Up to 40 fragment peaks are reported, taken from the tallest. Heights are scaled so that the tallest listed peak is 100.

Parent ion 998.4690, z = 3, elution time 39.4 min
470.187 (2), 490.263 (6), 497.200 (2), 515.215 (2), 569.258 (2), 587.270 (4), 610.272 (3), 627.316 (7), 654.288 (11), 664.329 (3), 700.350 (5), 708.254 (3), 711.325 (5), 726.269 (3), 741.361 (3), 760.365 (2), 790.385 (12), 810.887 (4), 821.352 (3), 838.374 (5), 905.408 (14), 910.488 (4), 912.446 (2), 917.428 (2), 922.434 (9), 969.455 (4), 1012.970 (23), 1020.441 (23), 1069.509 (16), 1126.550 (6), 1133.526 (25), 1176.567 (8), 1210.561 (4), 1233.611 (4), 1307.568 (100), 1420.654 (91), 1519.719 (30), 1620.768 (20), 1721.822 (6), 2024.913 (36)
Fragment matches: 490.263: y4 | 627.316: y5 | 654.288: y10(2+) | 726.269: b8-NH3 | 760.365: y12(2+) | 790.385: y6 | 810.887: y13(2+) | 838.374: b9-H2O | 905.408: y7 | 922.434: y24(3+) | 969.455: b10 | 1012.970: y17(2+) | 1020.441: y8 | 1069.509: y18(2+) | 1133.526: y9 | 1176.567: y20(2+) | 1233.611: y21(2+) | 1307.568: y10 | 1420.654: y11 | 1519.719: y12 | 1620.768: y13 | 1721.822: y14 | 2024.913: y17
Ranking:
1. GGNPDSNTLISDTTTVIC[+71.0371]LDDYHSLDR - very likely
Modifications: propionamide on C18
Formula: C124H197N35O49S
Precursor error: +4.4 ppm
Explained intensity: 89%
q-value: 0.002
Protein match: Phosphoribulokinase, chloroplastic (At1g32060, P25697)
Location: 83-109
Measured neutral mass: 2992.385 Da
Order not fixed by the main ion series: G1-N3, P4-S6, T8-L9, S11-T13, S24-R27

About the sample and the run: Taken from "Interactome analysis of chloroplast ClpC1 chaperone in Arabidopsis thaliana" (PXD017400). organism=Arabidopsis thaliana. Strep-Tactin XT affinity purification, SDS-PAGE, 6 gel slices per lane, in-gel trypsin digestion, nanoLC C18 100 min gradient, Q Exactive data-dependent MS/MS. Sample conditions: material: rosette leaf, StrepTactin affinity eluate. Proteolysis was carried out with trypsin. Measured on Q Exactive.